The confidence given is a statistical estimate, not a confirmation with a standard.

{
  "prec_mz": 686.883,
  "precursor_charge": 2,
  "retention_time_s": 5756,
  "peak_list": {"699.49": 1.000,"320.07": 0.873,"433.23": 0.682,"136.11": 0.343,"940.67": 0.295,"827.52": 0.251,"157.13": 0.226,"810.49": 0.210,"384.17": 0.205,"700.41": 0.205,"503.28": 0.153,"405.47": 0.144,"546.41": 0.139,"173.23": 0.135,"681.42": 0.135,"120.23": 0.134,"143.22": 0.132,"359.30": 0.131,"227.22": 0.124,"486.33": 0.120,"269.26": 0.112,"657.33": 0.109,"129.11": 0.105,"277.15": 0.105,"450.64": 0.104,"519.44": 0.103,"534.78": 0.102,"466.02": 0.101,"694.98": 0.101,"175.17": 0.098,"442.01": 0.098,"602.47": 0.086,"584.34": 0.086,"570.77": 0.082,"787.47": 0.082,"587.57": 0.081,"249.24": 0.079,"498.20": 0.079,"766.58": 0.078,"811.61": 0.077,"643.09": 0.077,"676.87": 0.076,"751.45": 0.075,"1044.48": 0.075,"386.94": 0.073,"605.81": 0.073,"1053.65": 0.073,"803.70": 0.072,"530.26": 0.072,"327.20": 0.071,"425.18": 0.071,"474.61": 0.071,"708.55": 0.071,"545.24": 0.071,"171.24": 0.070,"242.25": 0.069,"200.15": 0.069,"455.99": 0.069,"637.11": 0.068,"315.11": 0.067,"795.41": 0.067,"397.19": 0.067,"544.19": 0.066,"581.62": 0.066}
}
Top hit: (carb)-LYLIQPGGEALR, probability 90%
Molecular formula: C62H101N17O18
Theoretical neutral mass: 1371.7510 Da
Matched intensity: 57%
From protein: L,D-transpeptidase (KEC54_14920, A0A2N9AQX6)
Position in protein: 103-114
Observed mass: 1371.751 Da
Stretches of unproven order: G8-E9, A10-L11
Marked peaks: 129.11 -> a1 | 136.11 -> Imm-Y | 157.13 -> b1 | 175.17 -> y1 | 320.07 -> b2 | 359.30 -> y3 | 405.47 -> y8-H2O++ or a3 | 433.23 -> b3 | 545.24 -> y5 | 546.41 -> b4 | 584.34 -> y6-H2O | 602.47 -> y6 | 657.33 -> b5-NH3 | 681.42 -> y7-H2O | 699.49 -> y7 | 700.41 -> y7 13C | 810.49 -> b7-H2O or y8-NH3 | 827.52 -> y8 | 940.67 -> y9 | 1053.65 -> y10

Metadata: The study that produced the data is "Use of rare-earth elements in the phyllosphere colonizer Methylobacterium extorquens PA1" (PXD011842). The sample analysed here came from Methylorubrum extorquens PA1. Proteolysis: trypsin. Which instrument and fragmentation? Orbitrap Fusion and HCD. MS2 resolution: low (0.5 m/z tolerance).